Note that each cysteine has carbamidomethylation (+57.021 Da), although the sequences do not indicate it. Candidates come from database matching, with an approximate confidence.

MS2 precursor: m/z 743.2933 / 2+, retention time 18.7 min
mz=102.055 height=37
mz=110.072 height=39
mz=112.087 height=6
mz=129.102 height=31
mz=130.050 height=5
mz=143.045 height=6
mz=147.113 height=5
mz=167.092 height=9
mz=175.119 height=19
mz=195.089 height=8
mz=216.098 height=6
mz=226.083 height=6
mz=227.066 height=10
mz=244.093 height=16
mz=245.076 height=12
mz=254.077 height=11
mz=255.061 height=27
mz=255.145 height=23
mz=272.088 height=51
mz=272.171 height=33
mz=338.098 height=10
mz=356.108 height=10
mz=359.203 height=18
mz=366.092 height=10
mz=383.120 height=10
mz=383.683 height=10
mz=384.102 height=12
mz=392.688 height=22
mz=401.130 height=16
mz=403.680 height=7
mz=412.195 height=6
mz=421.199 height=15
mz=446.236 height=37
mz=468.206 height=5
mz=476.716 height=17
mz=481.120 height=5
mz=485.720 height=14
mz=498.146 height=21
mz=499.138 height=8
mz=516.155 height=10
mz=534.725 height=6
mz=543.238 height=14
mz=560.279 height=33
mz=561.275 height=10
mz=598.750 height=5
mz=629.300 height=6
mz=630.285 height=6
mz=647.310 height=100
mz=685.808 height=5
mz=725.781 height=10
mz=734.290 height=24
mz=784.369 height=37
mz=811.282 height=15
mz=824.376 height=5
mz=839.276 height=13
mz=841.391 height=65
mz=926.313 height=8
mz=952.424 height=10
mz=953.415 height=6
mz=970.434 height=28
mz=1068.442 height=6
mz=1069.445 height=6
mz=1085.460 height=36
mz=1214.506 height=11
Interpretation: (fo)-NEEDEGHSNSSPR
Assignment confidence: moderate, 75%
Fragment annotation: y1 = 175.119; y2 = 272.171; y3 = 359.203; y4 = 446.236; y5 = 560.279; y6 = 647.310; y7 = 784.369; y7^2+ = 392.688; y8 = 841.391; y8^2+ = 421.199; y9 = 970.434; y9^2+ = 485.720; y10 = 1085.460; y10^2+ = 543.238; y11 = 1214.506; b1 = 143.045; b2 = 272.088; b3 = 401.130; b4 = 516.155; b7 = 839.276; b8 = 926.313; y2-17 = 255.145; y6-18 = 629.300; y6-17 = 630.285; y7-18^2+ = 383.683; y8-18^2+ = 412.195; y9-18 = 952.424; y9-17 = 953.415; y9-18^2+ = 476.716; y10-17 = 1068.442; y10-17^2+ = 534.725; y11-18^2+ = 598.750; b2-18 = 254.077; b2-17 = 255.061; b3-18 = 383.120; b3-17 = 384.102; b4-18 = 498.146; a2 = 244.093; a7 = 811.282; precursor-18^2+ = 734.290; int GH-28 = 167.092; int GH = 195.089; int ED-18 = 227.066; int ED = 245.076; imm(E) = 102.055; imm(H) = 110.072; imm(R-17) = 112.087; y10-17 M+1 = 1069.445

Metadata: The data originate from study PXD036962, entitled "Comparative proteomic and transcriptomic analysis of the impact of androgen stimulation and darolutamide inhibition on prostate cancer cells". The sample comes from Homo sapiens. Peptides were generated by digestion with trypsin. The instrument was Q Exactive Plus, and the fragmentation method was HCD.